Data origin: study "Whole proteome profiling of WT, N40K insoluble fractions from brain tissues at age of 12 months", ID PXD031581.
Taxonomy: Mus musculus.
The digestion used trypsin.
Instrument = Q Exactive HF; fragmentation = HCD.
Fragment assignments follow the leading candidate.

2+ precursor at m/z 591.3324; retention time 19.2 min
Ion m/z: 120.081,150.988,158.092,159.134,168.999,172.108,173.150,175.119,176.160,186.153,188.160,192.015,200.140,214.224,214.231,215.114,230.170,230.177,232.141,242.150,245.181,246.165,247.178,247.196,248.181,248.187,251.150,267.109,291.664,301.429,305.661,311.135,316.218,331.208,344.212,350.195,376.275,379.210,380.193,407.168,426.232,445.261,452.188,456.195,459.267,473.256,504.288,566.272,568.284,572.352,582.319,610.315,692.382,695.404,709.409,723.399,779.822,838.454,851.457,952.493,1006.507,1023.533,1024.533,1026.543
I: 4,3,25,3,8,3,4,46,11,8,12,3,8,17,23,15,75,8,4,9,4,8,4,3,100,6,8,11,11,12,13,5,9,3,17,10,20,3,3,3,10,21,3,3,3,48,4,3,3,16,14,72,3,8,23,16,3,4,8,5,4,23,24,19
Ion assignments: tag ion = 230.170, b3+ = 610.315, b2+ = 473.256, y1+ = 175.119, y1-NH3+ = 158.092, y6+ = 709.409, a2+ = 445.261, b1+ = 344.212, b4+ = 723.399, y5+ = 572.352, y2-NH3+ = 215.114, internal-EH = 267.109, b5++ = 426.232, a1+ = 316.218, internal-IQ = 242.150, internal-HI = 251.150, a4+ = 695.404, b5+ = 851.457, y2+ = 232.141, y7+ = 838.454, y3+ = 331.208, internal-EHI = 380.193, y6-NH3+ = 692.382, y4+ = 459.267, internal-HIQ = 379.210
Best hit: [TMT6plex]-NEHIQVGR [0.99]
PTMs: a TMT 6/10/11-plex tag on the N-terminus
Monoisotopic mass: 1180.6516 Da
Precursor error: -1.1 ppm
Explained intensity: 52%
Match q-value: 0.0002
From protein: DnaJ homolog subfamily C member 10 (Dnajc10, Q9DC23)
Position in protein: 393-400
Protein's organism: Mus musculus